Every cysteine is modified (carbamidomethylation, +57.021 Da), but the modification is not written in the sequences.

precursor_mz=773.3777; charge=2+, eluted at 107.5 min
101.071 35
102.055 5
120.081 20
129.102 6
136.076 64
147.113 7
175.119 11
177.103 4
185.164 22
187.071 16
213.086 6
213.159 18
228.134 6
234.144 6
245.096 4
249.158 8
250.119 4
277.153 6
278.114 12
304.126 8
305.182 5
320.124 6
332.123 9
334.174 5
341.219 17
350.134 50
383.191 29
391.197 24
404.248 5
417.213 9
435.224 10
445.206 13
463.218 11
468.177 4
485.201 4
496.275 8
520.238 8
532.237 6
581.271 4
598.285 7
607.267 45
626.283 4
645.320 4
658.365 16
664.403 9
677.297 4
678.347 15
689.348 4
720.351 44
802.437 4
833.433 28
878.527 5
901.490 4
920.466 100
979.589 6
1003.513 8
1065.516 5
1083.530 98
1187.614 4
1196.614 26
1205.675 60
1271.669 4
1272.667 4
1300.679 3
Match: EGYLYSLLSESER
Assignment confidence: very strong, 99%
Elemental formula: C68H104N16O25; Theoretical neutral mass: 1544.7359 Da; Error: +3.2 ppm; Explained intensity: 59%; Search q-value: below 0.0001
Fragment matches: 102.055 a_1+ | 136.076 immonium Y | 175.119 y_1+ | 187.071 b_2+ | 249.158 YL-CO internal | 277.153 YL internal | 332.123 b_3-H2O+ | 334.174 GYL internal | 350.134 b_3+ | 391.197 y_3+ | 435.224 a_4+ | 445.206 b_4-H2O+ | 463.218 b_4+ | 520.238 y_4+ | 598.285 a_5+ | 607.267 y_5+ | 626.283 b_5+ | 720.351 y_6+ | 833.433 y_7+ | 920.466 y_8+ | 1065.516 y_9-H2O+ | 1083.530 y_9+ | 1196.614 y_10+
Probable second peptide in the scan: LVQPETTLFIVASK (2+, m/z 773.45): 147.113 y_1+ | 213.159 b_2+ | 234.144 y_2+ | 305.182 y_3+ | 341.219 b_3+ | 404.248 y_4+ | 664.403 y_6+ | 1205.675 y_11+

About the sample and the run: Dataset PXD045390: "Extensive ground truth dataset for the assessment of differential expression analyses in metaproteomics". Digestion: trypsin. Tandem mass spectra were obtained on Orbitrap Exploris 480 by means of HCD fragmentation.